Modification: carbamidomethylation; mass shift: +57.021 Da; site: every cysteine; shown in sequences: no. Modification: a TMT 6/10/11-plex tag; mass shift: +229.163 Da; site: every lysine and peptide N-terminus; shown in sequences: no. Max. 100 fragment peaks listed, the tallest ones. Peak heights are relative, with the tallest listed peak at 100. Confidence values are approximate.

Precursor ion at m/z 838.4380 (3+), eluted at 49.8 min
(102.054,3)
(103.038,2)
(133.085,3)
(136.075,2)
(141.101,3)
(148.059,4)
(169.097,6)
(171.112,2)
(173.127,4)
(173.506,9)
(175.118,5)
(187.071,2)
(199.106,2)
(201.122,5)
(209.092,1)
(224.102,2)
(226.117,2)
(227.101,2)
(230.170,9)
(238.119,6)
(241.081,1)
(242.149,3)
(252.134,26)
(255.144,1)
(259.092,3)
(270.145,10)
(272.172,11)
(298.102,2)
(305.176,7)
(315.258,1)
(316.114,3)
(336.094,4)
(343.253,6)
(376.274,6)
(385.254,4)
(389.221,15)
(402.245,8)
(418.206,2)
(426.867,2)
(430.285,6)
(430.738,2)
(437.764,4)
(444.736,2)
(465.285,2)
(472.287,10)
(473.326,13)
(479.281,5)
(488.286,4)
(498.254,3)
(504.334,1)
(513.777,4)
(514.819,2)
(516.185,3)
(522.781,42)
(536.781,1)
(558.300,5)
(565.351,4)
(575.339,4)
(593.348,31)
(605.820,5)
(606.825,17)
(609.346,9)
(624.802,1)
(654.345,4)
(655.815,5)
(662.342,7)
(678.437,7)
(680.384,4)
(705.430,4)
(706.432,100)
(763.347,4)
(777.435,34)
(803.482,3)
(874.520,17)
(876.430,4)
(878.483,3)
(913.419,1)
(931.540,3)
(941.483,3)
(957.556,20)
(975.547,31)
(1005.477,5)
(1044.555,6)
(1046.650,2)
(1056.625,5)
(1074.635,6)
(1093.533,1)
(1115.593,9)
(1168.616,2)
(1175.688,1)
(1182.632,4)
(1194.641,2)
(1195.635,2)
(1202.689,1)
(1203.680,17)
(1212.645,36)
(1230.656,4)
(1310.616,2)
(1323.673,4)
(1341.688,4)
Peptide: LSYLPATVEPAS(+79.97)PTPAHSLPR, probability 0.99
Error: -0.3 ppm; Share of listed intensity explained: 74%; Bonds covered: 16 of 20; Protein match: Sphingosine kinase 2 (SPHK2, Q9NRA0); Organism: Homo sapiens
Ion assignments:
- immonium E, 102.05
- immonium Y, 136.08
- internal PA-CO, 141.10
- internal PA, 169.10
- internal PT-CO, 171.11
- internal TV-CO, 173.13
- y1, 175.12
- internal PT, 199.11
- internal TV, 201.12
- internal EP-H2O, 209.09
- internal EP, 227.10
- tag ion, 230.17
- internal PAT-H2O, 252.13
- y2-NH3, 255.14
- internal PAT, 270.15
- y2, 272.17
- y5++, 305.18
- a1, 315.26
- internal PAS(+79.97), 336.09
- b1, 343.25
- y3, 385.25
- y7++, 389.22
- b2, 430.29
- y8-H2O++, 430.74
- y4, 472.29
- internal PATVE, 498.25
- y10-H3PO4++, 522.78
- y11-H3PO4++, 558.30
- a3, 565.35
- b3-H2O, 575.34
- b3, 593.35
- y12-H3PO4++, 606.83
- y5, 609.35
- y12++, 655.82
- a4, 678.44
- y6, 680.38
- b4, 706.43
- y7, 777.44
- b5, 803.48
- b6, 874.52
- y8, 878.48
- b7-H2O, 957.56
- y10-H3PO4, 1044.56
- b8-H2O, 1056.63
- b8, 1074.64
- y11-H3PO4, 1115.59
- a9, 1175.69
- b9, 1203.68
- y12-H3PO4, 1212.65
- y12, 1310.62
- y13-H3PO4, 1341.69

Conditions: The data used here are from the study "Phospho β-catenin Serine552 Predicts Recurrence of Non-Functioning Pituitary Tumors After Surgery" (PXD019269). Sample: Homo sapiens. Phosphoproteomic comparison of non-functioning pituitary neuroendocrine tumours grouped as non-invasive/non-recurrent, invasive and recurrent, aiming to find phosphorylation markers of recurrence after surgery. Tumour lysates were pooled per subgroup, TMT 4-plex labelled, combined, fractionated into 12 fractions and each fraction run in duplicate. Sample conditions: material: pituitary tumour tissue; clinical group: non-functioning pituitary tumour; extract: TiO2 phosphopeptide enrichment; tmt channels: non-invasive/non-recurrent (126), invasive (127, 129), recurrent (130); fraction: bRPLC fraction 10. Proteolysis: trypsin. Fragmentation: HCD; instrument: LTQ Orbitrap.